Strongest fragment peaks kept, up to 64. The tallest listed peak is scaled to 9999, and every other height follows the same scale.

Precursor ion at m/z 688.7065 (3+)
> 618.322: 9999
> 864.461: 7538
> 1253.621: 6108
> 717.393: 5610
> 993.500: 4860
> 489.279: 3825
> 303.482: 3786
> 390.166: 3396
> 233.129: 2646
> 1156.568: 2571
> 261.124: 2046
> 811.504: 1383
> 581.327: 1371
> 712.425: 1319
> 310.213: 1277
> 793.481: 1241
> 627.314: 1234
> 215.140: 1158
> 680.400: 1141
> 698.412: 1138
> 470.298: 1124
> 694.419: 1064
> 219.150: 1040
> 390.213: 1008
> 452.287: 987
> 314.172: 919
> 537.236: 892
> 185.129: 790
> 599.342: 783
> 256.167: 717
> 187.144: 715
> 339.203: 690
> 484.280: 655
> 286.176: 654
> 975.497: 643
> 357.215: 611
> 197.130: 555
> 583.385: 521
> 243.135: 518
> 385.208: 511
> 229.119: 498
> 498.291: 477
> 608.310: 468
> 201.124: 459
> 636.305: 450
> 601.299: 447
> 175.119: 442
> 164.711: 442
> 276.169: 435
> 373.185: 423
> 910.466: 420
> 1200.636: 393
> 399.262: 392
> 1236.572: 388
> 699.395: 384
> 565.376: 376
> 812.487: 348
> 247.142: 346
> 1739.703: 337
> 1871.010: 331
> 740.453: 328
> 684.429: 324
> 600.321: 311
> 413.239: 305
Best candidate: LTLAALEVPYEFVEVNTR [secure]
Calculated monoisotopic mass: 2063.0939 Da | Mass error: +1.8 ppm | Bond coverage: 15 of 17 | From protein: LD04004p (GstE7, Q8MR33) | Residues: 26-43 | Protein's organism: Drosophila melanogaster | Neutral mass: 2063.098 Da | Residues whose order the peaks leave open: L1-T2, L3-A4
Fragment ions: y5 at 618.32, y7 at 864.46, y10 at 1253.62, y6 at 717.39, y8 at 993.50, y4 at 489.28, internal PYE at 390.17, internal PY-CO at 233.13, y9 at 1156.57, internal PY at 261.12, b7 at 712.43, b3-H2O at 310.21, b8-H2O at 793.48, y10^2 at 627.31, b2 at 215.14, b5 at 470.30, b7-H2O at 694.42, y3 at 390.21, b5-H2O at 452.29, internal ALE at 314.17, internal PYEF at 537.24, internal LA at 185.13, internal LAA at 256.17, a2 at 187.14, internal TLA at 286.18, y8-H2O at 975.50, internal TLAA at 357.22, b2-H2O at 197.13, b6 at 583.39, internal LE at 243.14, internal AALE at 385.21, internal EV at 229.12, internal EV-CO at 201.12, internal PYEFV at 636.31, y5-NH3 at 601.30, y1 at 175.12, y2 at 276.17, y3-NH3 at 373.19, b4 at 399.26, b6-H2O at 565.38, a7 at 684.43, internal ALEV at 413.24

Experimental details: Sample organism: Drosophila melanogaster. Cells were separated with a subcellular protein fractionation kit with an adapted MNase step, then digested by iST with SP3. Peptides were run on nanoLC C18 with a 50-min gradient and DDA on a Q Exactive HF or Orbitrap Exploris 480. Sample details: material: cultured cells; medium: Schneider's Drosophila medium; time: 48 h. Digested with trypsin. Spectra from Q Exactive HF, fragmentation method HCD.